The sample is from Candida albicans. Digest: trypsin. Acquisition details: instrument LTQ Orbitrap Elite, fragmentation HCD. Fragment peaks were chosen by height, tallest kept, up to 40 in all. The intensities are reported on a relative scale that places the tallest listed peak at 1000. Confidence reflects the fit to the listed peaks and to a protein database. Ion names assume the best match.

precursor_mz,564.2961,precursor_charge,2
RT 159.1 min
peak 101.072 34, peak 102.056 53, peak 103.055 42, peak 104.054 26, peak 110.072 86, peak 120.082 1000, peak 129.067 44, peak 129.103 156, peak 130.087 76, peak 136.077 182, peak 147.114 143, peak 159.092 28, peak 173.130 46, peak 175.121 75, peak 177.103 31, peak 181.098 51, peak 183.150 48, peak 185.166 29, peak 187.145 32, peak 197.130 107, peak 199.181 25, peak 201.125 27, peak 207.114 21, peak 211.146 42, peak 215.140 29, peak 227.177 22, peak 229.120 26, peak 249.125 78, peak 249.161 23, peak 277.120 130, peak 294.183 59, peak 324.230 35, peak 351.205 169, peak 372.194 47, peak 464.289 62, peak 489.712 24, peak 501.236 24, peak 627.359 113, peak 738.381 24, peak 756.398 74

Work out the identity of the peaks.
147.11 -> y1 +K, 294.18 -> y2 +F, 351.21 -> y3 +G, 464.29 -> y4 +I, 627.36 -> y5 +Y, 756.40 -> y6 +E, 372.19 -> b3 +[-17.0265]-QIF, 501.24 -> b4 +E, 129.10 -> y1-H2O, 130.09 -> y1-NH3, 738.38 -> y6-H2O, 207.11 -> b2-H2O, 197.13 -> a2, 249.13 -> internal-FE-CO, 277.12 -> internal-FE, 101.07 -> imm(Q), 102.06 -> imm(E), 120.08 -> imm(F), 136.08 -> imm(Y)

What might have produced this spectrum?
1. [-17.0265]-QIFEYIGFK (high, 99%)

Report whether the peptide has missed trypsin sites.
No site was missed.

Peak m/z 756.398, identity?
The m/z 756.398 peak is y6, meaning the last 6 residues (EYIGFK), charge 1+.

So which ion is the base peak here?
It is imm(F) at m/z 120.082: the immonium ion of phenylalanine.

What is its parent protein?
Aspartate aminotransferase (AAT21, Q59N40), residues 139 to 147.